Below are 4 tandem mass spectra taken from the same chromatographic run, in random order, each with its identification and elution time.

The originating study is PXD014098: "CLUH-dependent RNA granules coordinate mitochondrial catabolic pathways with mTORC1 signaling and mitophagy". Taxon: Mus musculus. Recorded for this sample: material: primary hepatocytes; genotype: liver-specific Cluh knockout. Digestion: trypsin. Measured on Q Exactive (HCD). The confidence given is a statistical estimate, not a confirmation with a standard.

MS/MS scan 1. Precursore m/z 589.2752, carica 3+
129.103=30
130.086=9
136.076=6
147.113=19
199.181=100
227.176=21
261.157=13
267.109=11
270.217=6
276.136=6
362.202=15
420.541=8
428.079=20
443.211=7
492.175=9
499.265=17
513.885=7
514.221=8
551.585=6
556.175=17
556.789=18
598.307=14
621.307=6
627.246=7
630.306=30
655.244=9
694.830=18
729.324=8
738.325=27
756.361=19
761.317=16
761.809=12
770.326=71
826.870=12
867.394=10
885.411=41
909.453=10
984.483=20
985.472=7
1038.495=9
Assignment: LIC(+47.98)EM(+15.99)KVEEQHTNK [90%]
Peak annotations: y1-H2O at 129.103, y1-NH3 at 130.086, y1 at 147.113, a2 at 199.181, b2 at 227.176, y2 at 261.157, y3 at 362.202, int(C(+47.98)EM(+15.99)) at 428.079, y7^2+ at 443.211, y4 at 499.265, y12^3+ at 513.885, y12^3+ iso1 at 514.221, y13^3+ at 551.585, int(C(+47.98)EM(+15.99)K) at 556.175, y9^2+ at 556.789, y10-CH4SO^2+ at 598.307, y10-H2O^2+ at 621.307, y10^2+ at 630.306, y11^2+ at 694.830, y12-CH4SO^2+ at 738.325, y6 at 756.361, y12-H2O^2+ at 761.317, y12-NH3^2+ at 761.809, y12^2+ at 770.326, y13^2+ at 826.870, y7-H2O at 867.394, y7 at 885.411, y8 at 984.483
RT (min): 44.0

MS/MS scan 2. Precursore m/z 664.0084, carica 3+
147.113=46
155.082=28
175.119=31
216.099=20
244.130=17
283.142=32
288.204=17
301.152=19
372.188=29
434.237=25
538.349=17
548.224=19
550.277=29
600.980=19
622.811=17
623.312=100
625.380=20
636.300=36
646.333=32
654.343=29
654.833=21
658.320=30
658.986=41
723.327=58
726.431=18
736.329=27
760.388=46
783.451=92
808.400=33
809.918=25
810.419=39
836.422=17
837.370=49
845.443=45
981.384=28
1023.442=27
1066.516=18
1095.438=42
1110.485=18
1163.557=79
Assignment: ATQAVLDKPETLSSDASTR [99%]
Peak annotations: b2-H2O at 155.082, y1 at 175.119, int(DK) at 244.130, b3-H2O at 283.142, b3 at 301.152, b4 at 372.188, y4 at 434.237, y6 at 636.300, y12^2+ at 646.333, y7 at 723.327, y14^2+ at 760.388, y15^2+ at 809.918, y15^2+ iso1 at 810.419, y8 at 836.422, y16^2+ at 845.443, y10 at 1066.516, y11 at 1163.557
RT (min): 73.1

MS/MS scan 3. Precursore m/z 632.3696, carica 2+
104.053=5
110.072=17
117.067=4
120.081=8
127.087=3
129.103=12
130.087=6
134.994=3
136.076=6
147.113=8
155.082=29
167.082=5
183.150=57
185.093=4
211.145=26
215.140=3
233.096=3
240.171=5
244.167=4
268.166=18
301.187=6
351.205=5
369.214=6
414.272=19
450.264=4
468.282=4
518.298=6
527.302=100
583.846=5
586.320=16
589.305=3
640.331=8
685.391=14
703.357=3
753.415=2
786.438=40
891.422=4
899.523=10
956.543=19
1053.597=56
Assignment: PLPGITVGDIGPK [99%]
Peak annotations: int(PG-CO) at 127.087, y1-H2O at 129.103, y1-NH3 at 130.087, y1 at 147.113, int(PG) at 155.082, a2 at 183.150, b2 at 211.145, int(IT) at 215.140, y2 at 244.167, int(LPG) at 268.166, y3 at 301.187, int(PGIT) at 369.214, y4 at 414.272, y9^2+ at 450.264, int(PGITV) at 468.282, y11-H2O^2+ at 518.298, y11^2+ at 527.302, y12^2+ at 583.846, y6 at 586.320, y7 at 685.391, y8 at 786.438, y9 at 899.523, y10 at 956.543, y11 at 1053.597
RT (min): 134.5

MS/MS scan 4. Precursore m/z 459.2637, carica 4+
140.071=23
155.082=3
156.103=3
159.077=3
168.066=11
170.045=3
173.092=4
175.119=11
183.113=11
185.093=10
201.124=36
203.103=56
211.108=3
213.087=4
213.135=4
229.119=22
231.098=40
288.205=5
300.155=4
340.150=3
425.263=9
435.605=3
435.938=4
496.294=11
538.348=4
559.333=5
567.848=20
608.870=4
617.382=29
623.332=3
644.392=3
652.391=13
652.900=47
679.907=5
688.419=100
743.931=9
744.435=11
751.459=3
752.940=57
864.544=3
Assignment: TEVEAAVNRLVNLHLR [99%]
Peak annotations: y1 at 175.119, int(EV-CO) at 201.124, a2 at 203.103, int(EV-H2O) at 211.108, b2-H2O at 213.087, y3^2+ at 213.135, int(EV) at 229.119, b2 at 231.098, y2 at 288.205, int(VEA) at 300.155, y3 at 425.263, y11^3+ at 435.605, y11^3+ iso1 at 435.938, y4 at 538.348, y9-NH3^2+ at 559.333, y9^2+ at 567.848, y10-NH3^2+ at 608.870, y10^2+ at 617.382, y11-NH3^2+ at 644.392, y5 at 652.391, y11^2+ at 652.900, y12-NH3^2+ at 679.907, y12^2+ at 688.419, y13-H2O^2+ at 743.931, y13-NH3^2+ at 744.435, y6 at 751.459, y13^2+ at 752.940, y7 at 864.544
RT (min): 144.8